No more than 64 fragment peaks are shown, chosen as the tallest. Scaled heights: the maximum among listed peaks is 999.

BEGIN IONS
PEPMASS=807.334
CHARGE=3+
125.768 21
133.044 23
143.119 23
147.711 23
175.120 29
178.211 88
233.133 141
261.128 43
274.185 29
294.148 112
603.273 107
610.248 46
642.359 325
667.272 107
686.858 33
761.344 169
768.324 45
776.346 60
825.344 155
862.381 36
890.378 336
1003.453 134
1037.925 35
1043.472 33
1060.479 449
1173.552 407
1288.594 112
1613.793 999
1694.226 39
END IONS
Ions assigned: y2 294.15, y5 610.25, y6 667.27, y7 768.32, y8 825.34, b7 776.35, b8 890.38, b9 1003.45, b10 1060.48, b11 1173.55, b12 1288.59, y6-CH4SO 603.27, y8-CH4SO 761.34, b10-NH3 1043.47, a8 862.38, imm C(cam) 133.04
Hits:
- [-17.0265]-QVAENNHNLGIDC[+57.0215]M[+15.9949]GTGSNDM[+15.9949]K - 0.99
Modifications: cyclisation to pyroglutamate on the N-terminus, carbamidomethylation on C13, oxidation on M14 and oxidation on M21
Calculated mass: 2418.9839 Da
Bonds covered: 11 of 21
Precursor neutral mass: 2418.980 Da
Stretches of unproven order: Q1-H7, C13-M14, S18-D20, M21-K22

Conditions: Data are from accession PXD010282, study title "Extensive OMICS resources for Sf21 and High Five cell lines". Organisms in this study: Spodoptera frugiperda and Trichoplusia ni. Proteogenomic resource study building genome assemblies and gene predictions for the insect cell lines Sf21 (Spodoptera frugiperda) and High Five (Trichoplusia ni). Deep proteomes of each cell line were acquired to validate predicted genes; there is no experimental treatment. Conditions of this sample: strain: High Five; material: cells; extract: tryptic peptides, high pH reversed-phase prefractionated; method: MaxQuant Andromeda peak list, HCD FTMS. The digestion used trypsin. The software merged each recognised isotope cluster into one peak at charge 1.